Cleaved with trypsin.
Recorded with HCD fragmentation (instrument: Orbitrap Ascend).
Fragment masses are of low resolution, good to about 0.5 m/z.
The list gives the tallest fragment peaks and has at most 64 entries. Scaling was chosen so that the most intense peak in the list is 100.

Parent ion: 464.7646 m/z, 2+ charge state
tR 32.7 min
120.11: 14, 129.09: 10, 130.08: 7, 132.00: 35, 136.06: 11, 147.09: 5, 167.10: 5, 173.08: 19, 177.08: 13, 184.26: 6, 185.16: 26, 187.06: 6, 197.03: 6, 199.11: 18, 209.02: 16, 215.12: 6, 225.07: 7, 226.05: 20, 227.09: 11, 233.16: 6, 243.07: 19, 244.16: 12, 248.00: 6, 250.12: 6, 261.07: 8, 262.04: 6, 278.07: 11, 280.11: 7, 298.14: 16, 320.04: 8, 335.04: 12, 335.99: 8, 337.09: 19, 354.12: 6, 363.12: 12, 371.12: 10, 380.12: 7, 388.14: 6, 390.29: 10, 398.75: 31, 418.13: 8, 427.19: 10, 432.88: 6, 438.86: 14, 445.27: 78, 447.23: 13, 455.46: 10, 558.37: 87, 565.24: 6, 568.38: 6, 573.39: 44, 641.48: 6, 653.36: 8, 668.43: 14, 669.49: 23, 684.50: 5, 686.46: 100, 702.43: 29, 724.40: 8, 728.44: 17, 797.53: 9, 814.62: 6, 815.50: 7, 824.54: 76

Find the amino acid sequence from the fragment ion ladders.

The precursor is at m/z 464.7646, its charge is 2+, and its neutral mass is 927.515 Da.

y series, C-terminal end first, starting from the mass of water plus a proton (19.018):
y 185.16: +166.14 = an unassigned stretch
y 298.14: +112.98 = L/I
y 445.27: +147.13 = F
y 558.37: +113.10 = L/I
y 686.46: +128.09 = K/Q
y 814.62: +128.16 = K/Q
MH+ exceeds the last y ion by 113.90, corresponding to N

b ions read from the N-terminal end; the starting point is a proton (1.007):
b2 243.07: +242.06 = a gap that may be E + L/I, or K/Q + N (this step gives no order)
b3 371.12: +128.05 = K/Q

The steps fix N(K/Q)(K/Q)LFL<166.14>, where a mass stands for residues that they leave open. Read L as L or I.

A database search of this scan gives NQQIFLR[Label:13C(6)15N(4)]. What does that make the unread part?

Gap 166.14 -> R[Label:13C(6)15N(4)] (166.109)
Total: 927.517 Da calculated, 927.515 Da from the precursor.

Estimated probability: 99%
Peak labels: {"y1": 185.16, "y2": 298.14, "y3": 445.27, "y4": 558.37, "y5": 686.46, "y6": 814.62, "b2": 243.07, "b3": 371.12, "y1-H2O": 167.10, "y3-H2O": 427.19, "b2-H2O": 225.07, "b2-NH3": 226.05, "b3-NH3": 354.12, "a2": 215.12, "imm. F": 120.11}